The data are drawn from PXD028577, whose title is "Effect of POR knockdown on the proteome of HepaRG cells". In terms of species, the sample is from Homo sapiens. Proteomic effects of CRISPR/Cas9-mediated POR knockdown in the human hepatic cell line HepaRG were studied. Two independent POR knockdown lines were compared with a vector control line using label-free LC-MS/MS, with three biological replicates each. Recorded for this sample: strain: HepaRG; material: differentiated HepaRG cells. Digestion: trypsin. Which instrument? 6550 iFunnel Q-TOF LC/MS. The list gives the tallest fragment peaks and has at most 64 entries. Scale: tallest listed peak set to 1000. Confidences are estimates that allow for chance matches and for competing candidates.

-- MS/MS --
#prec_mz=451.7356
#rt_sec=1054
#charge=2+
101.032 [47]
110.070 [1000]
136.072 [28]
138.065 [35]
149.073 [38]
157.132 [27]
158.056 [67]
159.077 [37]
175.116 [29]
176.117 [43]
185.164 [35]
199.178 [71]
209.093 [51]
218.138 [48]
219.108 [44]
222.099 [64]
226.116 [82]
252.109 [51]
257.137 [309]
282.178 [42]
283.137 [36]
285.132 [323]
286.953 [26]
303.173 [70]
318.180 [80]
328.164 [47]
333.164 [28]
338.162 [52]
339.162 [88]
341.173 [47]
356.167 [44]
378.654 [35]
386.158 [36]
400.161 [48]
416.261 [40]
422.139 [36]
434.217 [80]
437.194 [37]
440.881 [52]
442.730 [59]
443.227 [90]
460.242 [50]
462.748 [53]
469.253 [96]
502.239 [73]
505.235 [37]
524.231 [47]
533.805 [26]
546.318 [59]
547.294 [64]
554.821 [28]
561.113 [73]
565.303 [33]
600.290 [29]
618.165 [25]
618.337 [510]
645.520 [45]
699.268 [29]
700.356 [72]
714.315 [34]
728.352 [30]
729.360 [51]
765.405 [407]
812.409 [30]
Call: HFQPFAR
Confidence: low, 60%
Precursor neutral mass: 901.457 Da
Fragment assignments:
110.070,imm H
618.337,y5
765.405,y6
285.132,b2
257.137,a2
700.356,a6
442.730,precursor-H2O++
356.167,b6-NH3++
728.352,b6
175.116,y1